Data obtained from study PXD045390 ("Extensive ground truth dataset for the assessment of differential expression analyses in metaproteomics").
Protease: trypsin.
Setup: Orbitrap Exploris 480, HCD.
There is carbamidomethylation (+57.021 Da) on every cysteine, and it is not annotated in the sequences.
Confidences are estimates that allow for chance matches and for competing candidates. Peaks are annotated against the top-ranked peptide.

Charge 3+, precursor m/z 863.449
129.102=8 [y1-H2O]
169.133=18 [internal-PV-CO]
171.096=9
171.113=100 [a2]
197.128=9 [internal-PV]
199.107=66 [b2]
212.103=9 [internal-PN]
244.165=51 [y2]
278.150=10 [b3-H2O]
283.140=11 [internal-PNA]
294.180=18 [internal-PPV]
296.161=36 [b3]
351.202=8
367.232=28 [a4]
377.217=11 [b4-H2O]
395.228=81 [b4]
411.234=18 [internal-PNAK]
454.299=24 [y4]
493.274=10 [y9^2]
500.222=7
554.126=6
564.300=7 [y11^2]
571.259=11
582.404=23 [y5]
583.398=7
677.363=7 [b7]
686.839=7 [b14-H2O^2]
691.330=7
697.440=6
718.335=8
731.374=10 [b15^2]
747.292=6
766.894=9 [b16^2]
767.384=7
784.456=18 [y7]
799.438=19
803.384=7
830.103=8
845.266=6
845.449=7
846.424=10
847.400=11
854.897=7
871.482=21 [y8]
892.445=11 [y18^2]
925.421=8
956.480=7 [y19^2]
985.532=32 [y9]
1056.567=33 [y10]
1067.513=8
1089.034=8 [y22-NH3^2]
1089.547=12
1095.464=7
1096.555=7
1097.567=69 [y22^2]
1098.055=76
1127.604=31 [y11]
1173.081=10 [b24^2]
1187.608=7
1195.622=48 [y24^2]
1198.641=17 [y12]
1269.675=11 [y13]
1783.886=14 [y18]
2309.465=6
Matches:
  TPPVPNAKPSNSEAAAANSSDKPLPK	0.99
Modified residues: none
Calculated mass: 2587.3242 Da
Bond coverage: 15 of 25
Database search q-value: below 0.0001
From protein: TolA outer membrane protein (tolA, Q1MC71)
Protein positions: 89-114
Taxon: Rhizobium johnstonii